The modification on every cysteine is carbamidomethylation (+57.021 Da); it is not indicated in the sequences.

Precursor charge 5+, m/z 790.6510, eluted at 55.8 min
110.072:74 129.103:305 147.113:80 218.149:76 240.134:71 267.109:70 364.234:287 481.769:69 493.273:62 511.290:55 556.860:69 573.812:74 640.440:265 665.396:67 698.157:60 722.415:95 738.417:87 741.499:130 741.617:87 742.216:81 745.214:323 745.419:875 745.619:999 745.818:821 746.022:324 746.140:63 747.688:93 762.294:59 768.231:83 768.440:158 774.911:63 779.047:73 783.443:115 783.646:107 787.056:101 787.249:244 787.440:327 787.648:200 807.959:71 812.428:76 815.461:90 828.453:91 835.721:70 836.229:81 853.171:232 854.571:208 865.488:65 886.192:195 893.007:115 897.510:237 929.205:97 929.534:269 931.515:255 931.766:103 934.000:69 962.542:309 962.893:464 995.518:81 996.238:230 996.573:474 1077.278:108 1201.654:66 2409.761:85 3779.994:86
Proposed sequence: LLHEVQELTTEVEKIKTTVKESATEEKLTPVLLAK with an M+1 precursor [0.90]
PTMs: none
Formula: C176H303N43O58
Calculated mass: 3947.2082 Da
Intensity explained: 48%
Protein's organism: Homo sapiens
Precursor neutral mass: 3948.219 Da (M+1 peak)
Order taken from the database: V5-L8, T9-K27, L28-T29, P30-L33
Ions assigned:
110.072 74 imm H
129.103 305 y1-H2O
147.113 80 y1
218.149 76 y2
240.134 71 unknown
267.109 70 unknown
364.234 287 b3
481.769 69 b8++
493.273 62 b4
511.290 55 unknown
556.860 69 unknown
573.812 74 b10-H2O++
640.440 265 y6
665.396 67 unknown
698.157 60 unknown
722.415 95 unknown
738.417 87 unknown
741.499 130 unknown
741.617 87 unknown
742.216 81 unknown
745.214 323 y33^5
745.419 875 y33^5 isotope
745.619 999 y33^5 2nd isotope
745.818 821 y33^5 3rd isotope
746.022 324 unknown
746.140 63 unknown
747.688 93 unknown
762.294 59 unknown
768.231 83 unknown
768.440 158 unknown
774.911 63 unknown
779.047 73 unknown
783.443 115 unknown
783.646 107 unknown
787.056 101 unknown
787.249 244 unknown
787.440 327 unknown
787.648 200 unknown
807.959 71 unknown
812.428 76 unknown
815.461 90 unknown
828.453 91 unknown
835.721 70 unknown
836.229 81 unknown
853.171 232 unknown
854.571 208 y8
865.488 65 unknown
886.192 195 unknown
893.007 115 unknown
897.510 237 unknown
929.205 97 unknown
929.534 269 unknown
931.515 255 unknown
931.766 103 unknown
934.000 69 unknown
962.542 309 b8
962.893 464 unknown
995.518 81 unknown
996.238 230 y27+++
996.573 474 y27+++ isotope
1077.278 108 unknown
1201.654 66 unknown
2409.761 85 unknown
3779.994 86 unknown

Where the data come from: The sample was prepared from Homo sapiens. Proteins were proteolysed with trypsin. The technique used to fragment the peptides was HCD.